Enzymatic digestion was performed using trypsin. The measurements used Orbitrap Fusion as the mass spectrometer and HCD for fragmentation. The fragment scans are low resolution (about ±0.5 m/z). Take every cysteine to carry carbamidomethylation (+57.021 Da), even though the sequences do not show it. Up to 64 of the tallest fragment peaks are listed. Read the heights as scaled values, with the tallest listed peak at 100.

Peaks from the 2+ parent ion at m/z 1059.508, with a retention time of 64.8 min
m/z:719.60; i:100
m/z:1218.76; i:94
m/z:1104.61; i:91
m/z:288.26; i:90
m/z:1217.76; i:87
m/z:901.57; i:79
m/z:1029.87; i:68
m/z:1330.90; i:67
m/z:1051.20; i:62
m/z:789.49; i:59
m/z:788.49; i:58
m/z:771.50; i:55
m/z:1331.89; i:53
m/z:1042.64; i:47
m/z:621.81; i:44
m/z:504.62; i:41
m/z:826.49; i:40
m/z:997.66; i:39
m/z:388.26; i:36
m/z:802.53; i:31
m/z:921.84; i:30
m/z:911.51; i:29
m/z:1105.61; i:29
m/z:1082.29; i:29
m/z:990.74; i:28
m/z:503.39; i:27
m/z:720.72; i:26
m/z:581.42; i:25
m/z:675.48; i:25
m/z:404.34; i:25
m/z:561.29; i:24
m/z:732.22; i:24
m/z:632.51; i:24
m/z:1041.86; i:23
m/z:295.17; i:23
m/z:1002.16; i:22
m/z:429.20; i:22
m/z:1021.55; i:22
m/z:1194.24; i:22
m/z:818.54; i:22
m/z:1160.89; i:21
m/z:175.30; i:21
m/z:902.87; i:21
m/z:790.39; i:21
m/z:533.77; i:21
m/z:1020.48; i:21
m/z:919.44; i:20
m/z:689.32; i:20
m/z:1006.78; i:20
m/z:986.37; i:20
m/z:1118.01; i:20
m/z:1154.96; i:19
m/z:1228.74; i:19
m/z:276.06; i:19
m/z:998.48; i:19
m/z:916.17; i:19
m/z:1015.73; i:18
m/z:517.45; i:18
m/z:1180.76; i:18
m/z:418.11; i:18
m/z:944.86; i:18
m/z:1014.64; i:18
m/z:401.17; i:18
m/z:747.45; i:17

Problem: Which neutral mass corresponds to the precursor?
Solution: The calculation (m/z − 1.00728) × 2 returns 2117.001 Da.

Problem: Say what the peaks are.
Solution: 175.30: y1 +R, 288.26: y2 +L, 504.62: y4 +TD, 632.51: y5 +Q, 719.60: y6 +S, 818.54: y7 +V, 990.74: y9 +GD, 1104.61: y10 +N, 1217.76: y11 +I, 1330.90: y12 +I, 401.17: b4, 561.29: b5 +C, 689.32: b6 +Q, 788.49: b7 +V, 901.57: b8 +I, 1014.64: b9 +I, 771.50: b7-17, 720.72: y6 13C, 1105.61: y10 13C, 1331.89: y12 13C

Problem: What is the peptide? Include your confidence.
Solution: IGDDCQVIINGDVSQTDLR
Conf.: 99%

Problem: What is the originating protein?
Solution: Phosphate starvation-inducible protein PhoH (BK022_14655, A0A1S1P466), residues 173 to 191; it is shared, with other genes numbering 2.

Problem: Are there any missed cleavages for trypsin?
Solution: No missed cleavages.